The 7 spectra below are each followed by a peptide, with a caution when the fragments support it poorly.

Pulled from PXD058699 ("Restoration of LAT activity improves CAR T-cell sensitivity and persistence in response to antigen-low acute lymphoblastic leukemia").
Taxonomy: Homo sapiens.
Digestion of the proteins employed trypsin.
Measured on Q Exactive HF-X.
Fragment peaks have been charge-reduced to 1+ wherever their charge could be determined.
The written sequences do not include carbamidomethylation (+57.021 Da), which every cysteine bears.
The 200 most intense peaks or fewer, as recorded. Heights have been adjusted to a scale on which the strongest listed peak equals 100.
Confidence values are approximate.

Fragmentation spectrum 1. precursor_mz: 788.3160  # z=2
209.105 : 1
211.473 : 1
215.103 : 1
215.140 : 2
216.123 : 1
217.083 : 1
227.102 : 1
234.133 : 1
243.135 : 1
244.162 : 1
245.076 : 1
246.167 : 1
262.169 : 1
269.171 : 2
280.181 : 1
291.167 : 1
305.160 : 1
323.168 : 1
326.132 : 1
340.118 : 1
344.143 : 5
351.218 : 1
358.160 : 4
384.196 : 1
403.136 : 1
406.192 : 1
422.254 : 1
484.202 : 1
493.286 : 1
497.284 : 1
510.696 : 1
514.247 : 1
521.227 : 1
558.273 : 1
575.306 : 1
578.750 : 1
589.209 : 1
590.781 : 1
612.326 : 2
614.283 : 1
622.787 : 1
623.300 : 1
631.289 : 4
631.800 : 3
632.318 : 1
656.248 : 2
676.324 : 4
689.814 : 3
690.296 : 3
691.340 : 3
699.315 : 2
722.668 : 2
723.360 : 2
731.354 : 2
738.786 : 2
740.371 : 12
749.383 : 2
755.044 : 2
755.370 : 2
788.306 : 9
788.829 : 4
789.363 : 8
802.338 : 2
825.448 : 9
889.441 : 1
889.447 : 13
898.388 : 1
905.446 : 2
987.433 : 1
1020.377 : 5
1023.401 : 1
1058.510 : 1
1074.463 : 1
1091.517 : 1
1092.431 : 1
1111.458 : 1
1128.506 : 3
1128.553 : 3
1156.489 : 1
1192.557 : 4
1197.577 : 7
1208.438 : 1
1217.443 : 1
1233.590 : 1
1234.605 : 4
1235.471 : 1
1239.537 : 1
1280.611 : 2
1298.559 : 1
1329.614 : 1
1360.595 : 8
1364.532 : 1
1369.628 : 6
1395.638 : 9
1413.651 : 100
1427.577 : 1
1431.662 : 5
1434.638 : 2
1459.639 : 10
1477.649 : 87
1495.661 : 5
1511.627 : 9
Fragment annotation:
- 676.324: y5
- 889.447: y7
- 1091.517: y9
- 1192.557: y10
- 217.083: b2
- 612.326: y5-64
- 825.448: y7-64
- 987.433: y8-17
- 1074.463: y9-17
- 1128.553: y10-64
- 631.289: y11-98(2+)
- 589.209: b6-98
- 802.338: b8-98
- 1156.489: b11-98
- 578.750: b11-98(2+)
Plausible peptides:
1. TDS[Phospho]TSDGRPAWM[Oxidation]R	more likely than not, 70%
2. T[Phospho]DSTSDGRPAWM[Oxidation]R	less likely, 10%

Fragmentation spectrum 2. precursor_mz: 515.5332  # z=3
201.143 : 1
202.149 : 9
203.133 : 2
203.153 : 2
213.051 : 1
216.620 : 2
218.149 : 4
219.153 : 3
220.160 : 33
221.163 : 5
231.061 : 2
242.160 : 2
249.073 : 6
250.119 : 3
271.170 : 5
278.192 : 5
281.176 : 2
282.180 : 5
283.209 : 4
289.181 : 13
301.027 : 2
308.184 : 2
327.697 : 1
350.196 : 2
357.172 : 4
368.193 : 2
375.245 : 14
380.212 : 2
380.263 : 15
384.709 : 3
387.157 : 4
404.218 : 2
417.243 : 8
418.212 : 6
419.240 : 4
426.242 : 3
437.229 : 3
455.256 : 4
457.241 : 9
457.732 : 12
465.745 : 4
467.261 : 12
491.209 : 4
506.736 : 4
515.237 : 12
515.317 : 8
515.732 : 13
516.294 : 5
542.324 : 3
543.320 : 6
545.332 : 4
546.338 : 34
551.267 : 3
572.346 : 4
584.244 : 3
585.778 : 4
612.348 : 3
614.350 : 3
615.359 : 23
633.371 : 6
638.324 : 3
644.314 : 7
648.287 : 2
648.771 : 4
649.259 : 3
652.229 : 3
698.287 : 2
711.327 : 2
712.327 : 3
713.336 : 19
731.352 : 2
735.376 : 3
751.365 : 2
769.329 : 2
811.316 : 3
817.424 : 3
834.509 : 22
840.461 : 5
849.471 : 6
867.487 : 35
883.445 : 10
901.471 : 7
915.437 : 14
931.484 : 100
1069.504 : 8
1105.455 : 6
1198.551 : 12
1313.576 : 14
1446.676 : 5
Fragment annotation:
- 615.359: y5
- 308.184: y5(2+)
- 817.424: y7
Plausible peptides:
1. S[Phospho]DQDSDSDQPSRK	less likely, 35%
2. SDQDS[Phospho]DSDQPSRK	less likely, 20%

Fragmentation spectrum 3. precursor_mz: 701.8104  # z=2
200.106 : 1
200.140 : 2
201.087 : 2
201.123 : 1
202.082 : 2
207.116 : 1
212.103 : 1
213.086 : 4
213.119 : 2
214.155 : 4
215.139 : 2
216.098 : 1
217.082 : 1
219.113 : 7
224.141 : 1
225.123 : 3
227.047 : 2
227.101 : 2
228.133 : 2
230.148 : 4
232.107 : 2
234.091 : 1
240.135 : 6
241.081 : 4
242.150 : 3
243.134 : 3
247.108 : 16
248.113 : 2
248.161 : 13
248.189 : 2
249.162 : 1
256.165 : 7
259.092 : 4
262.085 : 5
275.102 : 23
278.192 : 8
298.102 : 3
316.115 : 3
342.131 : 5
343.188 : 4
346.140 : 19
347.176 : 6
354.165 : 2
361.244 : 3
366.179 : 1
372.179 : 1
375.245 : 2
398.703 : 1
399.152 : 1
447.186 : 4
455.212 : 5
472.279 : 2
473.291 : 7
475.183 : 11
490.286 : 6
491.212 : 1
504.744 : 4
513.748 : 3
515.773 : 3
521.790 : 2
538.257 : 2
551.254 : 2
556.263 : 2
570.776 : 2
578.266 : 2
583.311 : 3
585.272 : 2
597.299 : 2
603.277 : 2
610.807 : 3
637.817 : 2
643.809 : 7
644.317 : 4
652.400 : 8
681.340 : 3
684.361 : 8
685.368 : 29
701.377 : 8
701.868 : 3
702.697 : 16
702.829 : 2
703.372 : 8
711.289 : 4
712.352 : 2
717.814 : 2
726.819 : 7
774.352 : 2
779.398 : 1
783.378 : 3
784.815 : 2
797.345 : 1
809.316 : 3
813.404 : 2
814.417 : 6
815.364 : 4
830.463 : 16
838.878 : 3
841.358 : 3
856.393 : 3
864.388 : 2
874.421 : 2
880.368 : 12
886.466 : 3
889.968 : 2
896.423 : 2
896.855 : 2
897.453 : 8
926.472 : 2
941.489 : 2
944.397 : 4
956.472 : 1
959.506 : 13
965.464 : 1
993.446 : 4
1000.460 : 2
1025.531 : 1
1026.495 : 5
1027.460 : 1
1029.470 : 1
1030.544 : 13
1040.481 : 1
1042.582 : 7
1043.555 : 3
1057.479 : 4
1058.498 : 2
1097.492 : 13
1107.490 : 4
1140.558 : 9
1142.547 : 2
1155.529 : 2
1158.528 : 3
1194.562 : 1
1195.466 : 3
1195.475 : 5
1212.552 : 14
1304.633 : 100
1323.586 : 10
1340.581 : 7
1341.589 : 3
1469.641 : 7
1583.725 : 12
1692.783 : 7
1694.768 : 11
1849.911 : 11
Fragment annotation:
- 248.161: y2
- 361.244: y3
- 490.286: y4
- 830.463: y7
- 959.506: y8
- 1030.544: y9
- 515.773: y9(2+)
- 230.148: y2-18
- 472.279: y4-18
- 684.361: y6-18
- 941.489: y8-18
- 275.102: b2-98
- 346.140: b3-98
- 475.183: b4-98
- 603.277: b5-98
- 815.364: b7-98
- 944.397: b8-98
- 1057.479: b9-98
- 1158.528: b10-98
- 342.131: internal-PDE
- 455.212: internal-PDEI
- 556.263: internal-PDEIT
- 249.162: y2 isotope
Plausible peptides:
1. [Acetyl]-S[Phospho]YAEKPDEITK	almost certain, 99%

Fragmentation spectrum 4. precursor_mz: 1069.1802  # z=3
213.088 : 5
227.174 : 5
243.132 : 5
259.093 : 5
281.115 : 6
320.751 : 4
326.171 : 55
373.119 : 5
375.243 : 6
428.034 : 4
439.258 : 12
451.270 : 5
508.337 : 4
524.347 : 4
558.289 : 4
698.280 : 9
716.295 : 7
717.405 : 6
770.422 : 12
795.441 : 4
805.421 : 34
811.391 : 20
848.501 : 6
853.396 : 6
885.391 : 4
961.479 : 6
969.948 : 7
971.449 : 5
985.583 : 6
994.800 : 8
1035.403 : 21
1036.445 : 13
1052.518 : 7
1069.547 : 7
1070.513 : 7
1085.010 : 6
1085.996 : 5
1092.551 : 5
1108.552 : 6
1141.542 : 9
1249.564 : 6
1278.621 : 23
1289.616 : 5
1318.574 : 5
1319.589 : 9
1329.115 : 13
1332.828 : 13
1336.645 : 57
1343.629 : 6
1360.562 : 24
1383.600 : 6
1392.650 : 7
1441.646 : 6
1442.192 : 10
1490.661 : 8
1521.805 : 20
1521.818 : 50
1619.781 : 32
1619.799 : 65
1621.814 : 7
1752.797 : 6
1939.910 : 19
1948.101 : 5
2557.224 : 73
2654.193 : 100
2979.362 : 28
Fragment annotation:
- 451.270: y3
- 805.421: y6
- 1336.645: y10
- 1619.799: y13
- 969.948: y16(2+)
- 1085.010: y18(2+)
- 1141.542: y19(2+)
- 2654.193: y22
- 1441.646: y24(2+)
- 2979.362: y25
- 227.174: b2
- 1249.564: b22(2+)
- 1319.589: y10-17
- 1521.818: y13-98
- 1092.551: y19-98(2+)
- 1278.621: y22-98(2+)
- 1318.574: y22-18(2+)
- 1383.600: y23-17(2+)
- 1392.650: y24-98(2+)
- 1752.797: b16-18
- 213.088: internal-DP
- 326.171: internal-PVE
- 373.119: internal-PCD
- 439.258: internal-LPVE
- 698.280: internal-PVEPCD
- 716.295: internal-PCDLTE
Plausible peptides:
1. LLPVEPCDLTEGFDPSVPPRT[Phospho]PQEYLR	highly likely, 90%

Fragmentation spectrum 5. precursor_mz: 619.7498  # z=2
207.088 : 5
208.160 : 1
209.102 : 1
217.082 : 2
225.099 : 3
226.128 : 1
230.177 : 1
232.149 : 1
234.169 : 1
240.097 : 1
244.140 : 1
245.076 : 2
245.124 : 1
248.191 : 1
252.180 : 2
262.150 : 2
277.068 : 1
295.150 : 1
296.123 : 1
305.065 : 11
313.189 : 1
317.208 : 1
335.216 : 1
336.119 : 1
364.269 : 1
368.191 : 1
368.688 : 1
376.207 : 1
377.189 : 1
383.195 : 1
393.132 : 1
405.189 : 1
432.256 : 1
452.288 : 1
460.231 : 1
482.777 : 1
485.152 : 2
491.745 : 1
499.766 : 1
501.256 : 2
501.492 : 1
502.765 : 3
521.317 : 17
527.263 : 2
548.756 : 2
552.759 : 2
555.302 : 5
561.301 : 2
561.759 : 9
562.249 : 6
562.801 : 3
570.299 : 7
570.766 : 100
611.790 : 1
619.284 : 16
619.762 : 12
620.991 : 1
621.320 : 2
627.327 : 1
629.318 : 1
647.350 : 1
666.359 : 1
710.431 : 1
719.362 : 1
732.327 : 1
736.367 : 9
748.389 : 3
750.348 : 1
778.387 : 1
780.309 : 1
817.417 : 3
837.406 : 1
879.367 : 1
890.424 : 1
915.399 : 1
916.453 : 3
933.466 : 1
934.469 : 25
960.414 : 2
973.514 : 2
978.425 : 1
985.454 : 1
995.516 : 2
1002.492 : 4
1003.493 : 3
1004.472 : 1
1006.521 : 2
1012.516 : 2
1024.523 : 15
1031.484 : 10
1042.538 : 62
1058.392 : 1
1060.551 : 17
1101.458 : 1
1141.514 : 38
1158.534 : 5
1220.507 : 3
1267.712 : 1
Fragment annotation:
- 262.150: y2
- 432.256: y4
- 647.350: y6
- 748.389: y7
- 915.399: y8
- 244.140: y2-18
- 245.124: y2-17
- 817.417: y8-98
- 973.514: y9-98
- 226.128: b2-98
- 393.132: b3-98
- 780.309: b7-98
- 879.367: b8-98
- 570.766: p-98(2+)
Plausible peptides:
1. S[Phospho]RS[Phospho]TNTAVSR	highly likely, 90%
2. S[Phospho]RST[Phospho]NTAVSR	less likely, 10%

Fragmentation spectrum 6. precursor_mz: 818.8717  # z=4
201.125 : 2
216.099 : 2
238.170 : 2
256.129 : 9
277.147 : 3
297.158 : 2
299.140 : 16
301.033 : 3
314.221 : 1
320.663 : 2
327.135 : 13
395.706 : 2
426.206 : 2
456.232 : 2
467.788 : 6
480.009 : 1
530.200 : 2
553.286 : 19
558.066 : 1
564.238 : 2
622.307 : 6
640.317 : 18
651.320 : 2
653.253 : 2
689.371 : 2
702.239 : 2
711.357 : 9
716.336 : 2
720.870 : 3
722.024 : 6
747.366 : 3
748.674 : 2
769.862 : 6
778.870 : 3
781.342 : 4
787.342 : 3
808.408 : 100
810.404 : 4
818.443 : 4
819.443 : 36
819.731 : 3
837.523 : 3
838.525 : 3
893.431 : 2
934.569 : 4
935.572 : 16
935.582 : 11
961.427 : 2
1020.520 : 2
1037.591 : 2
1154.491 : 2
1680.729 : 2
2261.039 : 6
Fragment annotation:
- 456.232: y4
- 553.286: y5
- 277.147: y5(2+)
- 640.317: y6
- 320.663: y6(2+)
- 711.357: y7
- 808.408: y8
- 327.135: b2
- 426.206: b3
- 622.307: y6-18
- 395.706: y8-18(2+)
- 299.140: a2
- 216.099: internal-NT
- 256.129: internal-PAS
Plausible peptides:
1. YYVNTTTNETTWERPSSS[Phospho]PGIPASPGSHR	less likely, 35%
2. YYVNTTTNETTWERPSS[Phospho]SPGIPASPGSHR	less likely, 10%
3. YYVNTTTNETTWERPS[Phospho]SSPGIPASPGSHR	less likely, 10%
4. YYVNT[Phospho]TTNETTWERPSSSPGIPASPGSHR	less likely, 10%

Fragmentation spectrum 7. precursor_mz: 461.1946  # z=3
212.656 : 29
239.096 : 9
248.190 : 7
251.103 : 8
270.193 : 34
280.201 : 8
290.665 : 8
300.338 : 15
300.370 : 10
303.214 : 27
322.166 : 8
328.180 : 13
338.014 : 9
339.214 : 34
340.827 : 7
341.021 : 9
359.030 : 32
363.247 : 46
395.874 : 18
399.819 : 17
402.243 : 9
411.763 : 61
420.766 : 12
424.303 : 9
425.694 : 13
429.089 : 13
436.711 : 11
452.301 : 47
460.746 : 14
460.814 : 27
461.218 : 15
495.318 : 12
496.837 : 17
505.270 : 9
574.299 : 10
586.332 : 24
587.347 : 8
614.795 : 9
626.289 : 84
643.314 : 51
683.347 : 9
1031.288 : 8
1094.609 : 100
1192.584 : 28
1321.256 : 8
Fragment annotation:
- 303.214: y2
- 505.270: y4
- 270.193: b2
- 574.299: y5-98
- 339.214: b3-98
- 452.301: b4-98
Plausible peptides:
1. RIS[Phospho]ICS[Phospho]SDKR	highly likely, 90%
2. RIS[Phospho]ICSS[Phospho]DKR	less likely, 5%